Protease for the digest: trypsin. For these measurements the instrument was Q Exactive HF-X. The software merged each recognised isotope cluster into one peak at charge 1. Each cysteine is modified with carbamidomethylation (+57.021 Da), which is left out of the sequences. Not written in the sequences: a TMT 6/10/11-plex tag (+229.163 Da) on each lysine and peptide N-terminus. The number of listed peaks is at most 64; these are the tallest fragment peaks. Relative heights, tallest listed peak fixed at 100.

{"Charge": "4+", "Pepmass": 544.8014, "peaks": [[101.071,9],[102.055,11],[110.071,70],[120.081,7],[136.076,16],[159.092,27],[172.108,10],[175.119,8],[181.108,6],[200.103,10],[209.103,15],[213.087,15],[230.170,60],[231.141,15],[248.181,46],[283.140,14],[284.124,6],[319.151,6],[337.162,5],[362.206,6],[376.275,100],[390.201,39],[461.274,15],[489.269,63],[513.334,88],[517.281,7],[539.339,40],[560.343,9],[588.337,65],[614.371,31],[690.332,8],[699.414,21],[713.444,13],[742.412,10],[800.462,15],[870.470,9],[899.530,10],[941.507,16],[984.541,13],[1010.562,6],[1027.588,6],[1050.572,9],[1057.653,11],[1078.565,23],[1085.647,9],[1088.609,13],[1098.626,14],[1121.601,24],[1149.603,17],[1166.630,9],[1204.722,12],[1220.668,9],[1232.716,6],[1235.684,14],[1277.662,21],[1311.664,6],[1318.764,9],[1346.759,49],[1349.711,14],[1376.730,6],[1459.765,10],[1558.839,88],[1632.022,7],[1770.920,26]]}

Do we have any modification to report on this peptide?
Nope.

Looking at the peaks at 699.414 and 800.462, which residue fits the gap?
The match is threonine (T): gap 101.048, residue mass 101.048.

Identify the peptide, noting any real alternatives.
1. CVVPGQAHAQVTWHK (confidence 99%)

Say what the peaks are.
| m/z | ion |
|---|---|
| 376.275 | y1 |
| 513.334 | y2 |
| 699.414 | y3 |
| 800.462 | y4 |
| 899.530 | y5 |
| 1027.588 | y6 |
| 1098.626 | y7 |
| 1235.684 | y8 |
| 390.201 | b1 |
| 489.269 | b2 |
| 588.337 | b3 |
| 742.412 | b5 |
| 870.470 | b6 |
| 941.507 | b7 |
| 1078.565 | b8 |
| 1149.603 | b9 |
| 1277.662 | b10 |
| 1376.730 | b11 |
| 1010.562 | y6-NH3 |
| 1459.765 | b12-H2O |
| 362.206 | a1 |
| 461.274 | a2 |
| 560.343 | a3 |
| 1050.572 | a8 |
| 1121.601 | a9 |
| 172.108 | int(QA-CO) |
| 181.108 | int(AH-CO) |
| 200.103 | int(QA) |
| 209.103 | int(AH) |
| 283.140 | int(PGQ) |
| 337.162 | int(QAH) |
| 101.071 | Q immonium |
| 110.071 | H immonium |
| 159.092 | W immonium |
| 230.170 | whole tag |

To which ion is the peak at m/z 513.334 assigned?
m/z 513.334 represents y2, namely the last 2 residues (HK), charge 1+.

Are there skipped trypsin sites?
It has none.

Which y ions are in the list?
y1, y2, y3, y4, y5, y6, y7 and y8.

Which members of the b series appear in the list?
b1, b2, b3, b5, b6, b7, b8, b9, b10 and b11.